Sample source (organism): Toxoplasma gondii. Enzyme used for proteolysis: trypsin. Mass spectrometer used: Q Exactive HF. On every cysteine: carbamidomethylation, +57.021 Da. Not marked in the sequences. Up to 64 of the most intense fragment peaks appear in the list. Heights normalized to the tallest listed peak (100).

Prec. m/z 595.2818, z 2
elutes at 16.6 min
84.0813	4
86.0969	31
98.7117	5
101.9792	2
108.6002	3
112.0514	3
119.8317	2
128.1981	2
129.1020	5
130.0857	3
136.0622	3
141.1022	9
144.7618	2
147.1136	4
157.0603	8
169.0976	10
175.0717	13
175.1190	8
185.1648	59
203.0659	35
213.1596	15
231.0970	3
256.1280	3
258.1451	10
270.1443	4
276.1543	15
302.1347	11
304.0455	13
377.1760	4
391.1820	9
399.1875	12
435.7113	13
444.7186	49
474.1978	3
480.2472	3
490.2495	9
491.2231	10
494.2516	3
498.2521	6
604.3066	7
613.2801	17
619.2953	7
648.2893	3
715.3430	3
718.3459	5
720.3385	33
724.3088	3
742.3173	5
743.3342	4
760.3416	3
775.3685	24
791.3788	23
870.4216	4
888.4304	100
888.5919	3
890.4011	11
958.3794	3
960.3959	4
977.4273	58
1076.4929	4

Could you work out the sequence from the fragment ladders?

The neutral mass of the precursor (m/z 595.2818, 2+) is 1188.549 Da.

y series from the C-terminal end, starting value H2O + H+ (19.018):
y1 147.1136: +128.0958 = K
y2 276.1543: +129.0407 = E
y3 391.1820: +115.0277 = D
y4 490.2495: +99.0675 = V
y5 619.2953: +129.0458 = E
y6 720.3385: +101.0432 = T
y7 791.3788: +71.0403 = A
y8 888.4304: +97.0516 = P
Delta (MH+ - last y): 301.13 = a gap that may be D + W (this step gives no order)

Beginning at a proton (1.007), read the b ions from the N-terminus:
b2 203.0659: +202.0586 = a gap that may be A + M, or D + S (this step gives no order)
b3 302.1347: +99.0688 = V
b4 399.1875: +97.0528 = P

These singly charged ions give only part of the sequence: <gap 202.0586>VPATEVDEK.

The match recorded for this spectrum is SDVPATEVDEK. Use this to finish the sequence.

SD weighs 202.059, for the gap of 202.0586.
The peptide's calculated mass is 1188.551 Da.

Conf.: confident, 99%
Peak identities:
147.1136 → y1
276.1543 → y2
391.1820 → y3
490.2495 → y4
619.2953 → y5
720.3385 → y6
791.3788 → y7
888.4304 → y8
444.7186 → y8++
494.2516 → y9++
203.0659 → b2
302.1347 → b3
399.1875 → b4
129.1020 → y1-H2O
130.0857 → y1-NH3
258.1451 → y2-H2O
870.4216 → y8-H2O
435.7113 → y8-H2O++
175.0717 → a2
141.1022 → internal-PA-CO
169.0976 → internal-PA
231.0970 → internal-TE
270.1443 → internal-PAT
498.2521 → internal-PATEV
613.2801 → internal-PATEVD
84.0813 → immonium K-NH3